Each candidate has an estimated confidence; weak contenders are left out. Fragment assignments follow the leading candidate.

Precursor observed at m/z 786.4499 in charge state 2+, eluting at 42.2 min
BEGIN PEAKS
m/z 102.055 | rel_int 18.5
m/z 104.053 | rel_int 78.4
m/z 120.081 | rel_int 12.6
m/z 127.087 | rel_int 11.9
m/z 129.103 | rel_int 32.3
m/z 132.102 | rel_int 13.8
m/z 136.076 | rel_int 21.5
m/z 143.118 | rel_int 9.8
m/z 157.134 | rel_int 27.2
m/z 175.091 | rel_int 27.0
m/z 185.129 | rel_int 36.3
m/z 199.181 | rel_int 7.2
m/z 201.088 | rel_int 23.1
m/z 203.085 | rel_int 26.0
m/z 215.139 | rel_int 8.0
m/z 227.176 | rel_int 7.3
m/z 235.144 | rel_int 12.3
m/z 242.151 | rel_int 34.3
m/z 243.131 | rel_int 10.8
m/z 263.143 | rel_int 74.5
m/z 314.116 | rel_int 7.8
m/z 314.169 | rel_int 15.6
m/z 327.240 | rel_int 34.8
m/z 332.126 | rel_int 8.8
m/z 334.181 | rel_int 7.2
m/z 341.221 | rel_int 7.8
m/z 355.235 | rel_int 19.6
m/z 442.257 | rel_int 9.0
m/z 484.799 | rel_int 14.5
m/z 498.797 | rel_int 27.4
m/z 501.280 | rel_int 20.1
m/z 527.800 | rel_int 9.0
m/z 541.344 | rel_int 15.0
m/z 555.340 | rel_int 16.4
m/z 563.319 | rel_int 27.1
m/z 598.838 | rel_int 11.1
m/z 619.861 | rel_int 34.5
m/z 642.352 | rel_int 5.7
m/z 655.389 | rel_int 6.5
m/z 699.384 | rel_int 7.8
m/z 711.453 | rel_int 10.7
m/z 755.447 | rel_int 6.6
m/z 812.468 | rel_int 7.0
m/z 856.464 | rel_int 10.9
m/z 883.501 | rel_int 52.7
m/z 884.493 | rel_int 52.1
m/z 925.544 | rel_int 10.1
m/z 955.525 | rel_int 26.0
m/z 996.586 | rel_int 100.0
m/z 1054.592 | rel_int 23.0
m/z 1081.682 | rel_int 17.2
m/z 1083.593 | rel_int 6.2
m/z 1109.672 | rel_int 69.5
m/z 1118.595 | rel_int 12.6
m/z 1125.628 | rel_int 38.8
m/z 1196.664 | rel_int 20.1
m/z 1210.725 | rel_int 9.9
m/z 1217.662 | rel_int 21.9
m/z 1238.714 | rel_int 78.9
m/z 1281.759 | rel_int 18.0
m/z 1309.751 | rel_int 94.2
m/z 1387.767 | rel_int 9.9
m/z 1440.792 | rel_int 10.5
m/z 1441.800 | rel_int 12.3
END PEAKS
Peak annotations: 102.055: immonium E; 104.053: immonium M; 132.102: y1; 157.134: a2; 175.091: internal-AM-28; 185.129: b2; 199.181: internal-LI-28; 201.088: internal-EA; 203.085: internal-AM; 227.176: internal-LI; 242.151: b3; 263.143: y2; 314.116: internal-EAM-18; 314.169: internal-IEA; 327.240: a4; 332.126: internal-EAM; 334.181: y3; 341.221: internal-AGIV; 355.235: b4; 442.257: b9^2; 498.797: b10^2; 619.861: b12^2; 711.453: b7; 883.501: b9; 996.586: b10; 1081.682: a11; 1109.672: b11; 1118.595: y10; 1210.725: a12; 1217.662: y11; 1238.714: b12; 1281.759: a13; 1309.751: b13; 1387.767: y13; 1440.792: b14; 1441.800: b14 isotope
Best hit: LAGIVTRGDLIEAMI
Confidence: 99%
Calculated monoisotopic mass: 1570.8753 Da; Protein: CBS domain-containing protein (MMP0278, Q6M0J2); Measured neutral mass: 1570.885 Da; Order not shown by the fragments: L1-A2, T6-R7, G8-D9

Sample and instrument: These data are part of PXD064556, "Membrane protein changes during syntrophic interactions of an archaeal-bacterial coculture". Species listed for the study: Nitratidesulfovibrio vulgaris str. Hildenborough and Methanococcus maripaludis S2. The sample: treatment: monoculture; material: whole cells; medium: CCMA medium, anaerobic, 37 °C; time: stationary phase. enzyme=trypsin. The instrument was Orbitrap Exploris 480, and the fragmentation method was HCD.